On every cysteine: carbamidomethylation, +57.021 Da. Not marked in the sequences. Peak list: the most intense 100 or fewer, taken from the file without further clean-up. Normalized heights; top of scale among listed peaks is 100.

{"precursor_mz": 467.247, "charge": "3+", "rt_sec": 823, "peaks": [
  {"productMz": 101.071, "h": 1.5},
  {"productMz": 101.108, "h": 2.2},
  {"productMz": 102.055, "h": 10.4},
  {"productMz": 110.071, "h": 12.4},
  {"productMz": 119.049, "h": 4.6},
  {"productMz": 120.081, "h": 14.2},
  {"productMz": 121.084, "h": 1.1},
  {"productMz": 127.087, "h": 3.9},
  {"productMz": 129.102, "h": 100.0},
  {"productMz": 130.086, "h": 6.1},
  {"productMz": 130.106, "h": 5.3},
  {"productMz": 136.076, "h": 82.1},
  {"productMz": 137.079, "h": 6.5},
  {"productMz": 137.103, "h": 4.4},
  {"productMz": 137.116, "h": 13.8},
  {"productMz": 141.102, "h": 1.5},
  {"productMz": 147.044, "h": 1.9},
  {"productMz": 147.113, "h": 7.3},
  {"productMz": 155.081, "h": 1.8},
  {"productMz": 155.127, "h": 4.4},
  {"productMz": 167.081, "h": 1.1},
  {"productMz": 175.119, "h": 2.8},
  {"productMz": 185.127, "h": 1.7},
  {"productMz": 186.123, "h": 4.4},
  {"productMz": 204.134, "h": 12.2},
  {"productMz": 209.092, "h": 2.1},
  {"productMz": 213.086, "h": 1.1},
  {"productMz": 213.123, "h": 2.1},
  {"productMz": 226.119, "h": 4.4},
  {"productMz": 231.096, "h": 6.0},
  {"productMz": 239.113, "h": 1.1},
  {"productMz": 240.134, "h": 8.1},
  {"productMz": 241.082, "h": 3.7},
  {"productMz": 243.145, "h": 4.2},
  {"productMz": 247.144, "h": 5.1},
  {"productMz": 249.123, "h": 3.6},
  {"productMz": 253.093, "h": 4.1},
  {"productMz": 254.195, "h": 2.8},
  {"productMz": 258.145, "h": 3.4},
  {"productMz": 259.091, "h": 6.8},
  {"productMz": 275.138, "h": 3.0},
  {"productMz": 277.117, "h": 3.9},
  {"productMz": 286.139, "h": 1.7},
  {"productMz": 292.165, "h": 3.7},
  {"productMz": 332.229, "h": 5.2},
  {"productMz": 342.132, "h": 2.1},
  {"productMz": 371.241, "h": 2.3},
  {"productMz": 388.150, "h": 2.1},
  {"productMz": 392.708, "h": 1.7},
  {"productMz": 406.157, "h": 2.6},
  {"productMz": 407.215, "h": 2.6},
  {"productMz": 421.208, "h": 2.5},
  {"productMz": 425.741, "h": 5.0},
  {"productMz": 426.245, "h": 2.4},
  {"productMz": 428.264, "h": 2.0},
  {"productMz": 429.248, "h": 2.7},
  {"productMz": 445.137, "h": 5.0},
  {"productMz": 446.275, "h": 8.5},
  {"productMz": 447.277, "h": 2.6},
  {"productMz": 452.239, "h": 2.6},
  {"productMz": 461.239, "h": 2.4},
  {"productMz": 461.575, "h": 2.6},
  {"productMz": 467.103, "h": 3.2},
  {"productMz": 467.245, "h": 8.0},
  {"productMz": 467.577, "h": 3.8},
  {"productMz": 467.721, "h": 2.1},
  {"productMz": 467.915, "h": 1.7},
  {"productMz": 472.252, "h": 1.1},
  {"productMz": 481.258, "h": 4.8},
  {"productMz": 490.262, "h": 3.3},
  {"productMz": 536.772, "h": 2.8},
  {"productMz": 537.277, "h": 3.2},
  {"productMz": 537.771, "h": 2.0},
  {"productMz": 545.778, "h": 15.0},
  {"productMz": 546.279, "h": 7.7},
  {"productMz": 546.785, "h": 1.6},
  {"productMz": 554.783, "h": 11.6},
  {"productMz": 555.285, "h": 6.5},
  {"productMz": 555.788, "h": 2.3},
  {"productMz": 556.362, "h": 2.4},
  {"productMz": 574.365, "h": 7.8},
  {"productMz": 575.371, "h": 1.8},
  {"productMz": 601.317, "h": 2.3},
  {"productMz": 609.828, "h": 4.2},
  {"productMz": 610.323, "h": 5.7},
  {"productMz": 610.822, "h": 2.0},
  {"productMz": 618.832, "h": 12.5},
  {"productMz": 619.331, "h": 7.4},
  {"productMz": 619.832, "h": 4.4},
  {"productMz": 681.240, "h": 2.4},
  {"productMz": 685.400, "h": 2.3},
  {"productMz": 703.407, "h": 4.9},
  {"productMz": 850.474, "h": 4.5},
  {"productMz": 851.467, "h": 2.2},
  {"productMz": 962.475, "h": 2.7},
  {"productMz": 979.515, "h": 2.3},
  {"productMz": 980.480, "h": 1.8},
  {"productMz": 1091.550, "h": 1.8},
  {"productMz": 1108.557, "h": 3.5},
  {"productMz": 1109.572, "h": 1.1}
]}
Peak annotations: 101.108 (K immonium); 102.055 (E immonium); 120.081 (F immonium); 121.084 (F immonium isotope); 129.102 (y1-H2O); 130.086 (y1-NH3); 130.106 (y1-H2O isotope); 136.076 (Y immonium); 137.079 (Y immonium isotope); 147.113 (y1); 186.123 (y2-H2O); 204.134 (y2); 231.096 (internal EE-CO); 240.134 (internal KE-H2O); 241.082 (internal EE-H2O); 243.145 (internal KN); 249.123 (internal EF-CO); 258.145 (internal KE); 259.091 (internal EE); 275.138 (b2-NH3); 277.117 (internal EF); 292.165 (b2); 332.229 (y3); 371.241 (internal KNK); 388.150 (internal EEF-H2O); 406.157 (internal EEF); 421.208 (b3); 425.741 (y7^2); 426.245 (y7^2 isotope); 428.264 (y4-H2O); 429.248 (y4-NH3); 446.275 (y4); 447.277 (y4 isotope); 461.239 (prec-H2O^3); 461.575 (prec-H2O^3 isotope); 467.245 (prec^3); 467.577 (prec^3 isotope); 467.915 (prec^3 2nd isotope); 481.258 (y8-H2O^2); 490.262 (y8^2); 545.778 (y9-H2O^2); 546.279 (y9-H2O^2 isotope); 546.785 (y9-H2O^2 2nd isotope); 554.783 (y9^2); 555.285 (y9^2 isotope); 555.788 (y9^2 2nd isotope); 574.365 (y5); 575.371 (y5 isotope); 609.828 (y10-H2O^2); 610.323 (y10-NH3^2); 610.822 (y10-NH3^2 isotope); 618.832 (y10^2); 619.331 (y10^2 isotope); 619.832 (y10^2 2nd isotope); 685.400 (y6-H2O); 703.407 (y6); 850.474 (y7); 979.515 (y8); 1108.557 (y9)
Shortlist:
#1 YKEEFEKNKGK | very strong, 99%
Modified residues: none; Calculated monoisotopic mass: 1398.7143 Da; Intensity explained: 79%; Species: Homo sapiens; Measured neutral mass: 1398.719 Da

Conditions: The sample was taken from Homo sapiens. Experimental condition: material: breast tumour tissue (FFPE) spiked with super-SILAC mix. Proteins were proteolysed with trypsin. The experiment used HCD for fragmentation.